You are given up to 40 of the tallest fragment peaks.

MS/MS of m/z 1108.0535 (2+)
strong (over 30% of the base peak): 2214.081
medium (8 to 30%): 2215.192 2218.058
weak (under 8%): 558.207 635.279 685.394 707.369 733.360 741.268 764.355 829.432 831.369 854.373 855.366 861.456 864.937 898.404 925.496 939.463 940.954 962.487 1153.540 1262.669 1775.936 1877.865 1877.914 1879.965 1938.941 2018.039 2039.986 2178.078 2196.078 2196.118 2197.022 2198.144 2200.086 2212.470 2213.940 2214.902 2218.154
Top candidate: [-17.0265]-QSHGLELIASENFVSENVMK
Posterior probability: 60%
Not ruled out: n/a
Measured neutral mass: 2214.092 Da
Interpreted peaks: 635.279 -> b6 | 861.456 -> b8 | 1879.965 -> y17

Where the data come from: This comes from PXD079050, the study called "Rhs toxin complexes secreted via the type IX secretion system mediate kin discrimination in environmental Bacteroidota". Species sampled: Chryseobacterium nematophagum. Sample conditions: material: culture supernatant (secreted proteins); time: overnight culture; extract: TCA precipitation. Proteins were cut into peptides with trypsin. What were the spectra measured on? timsTOF HT.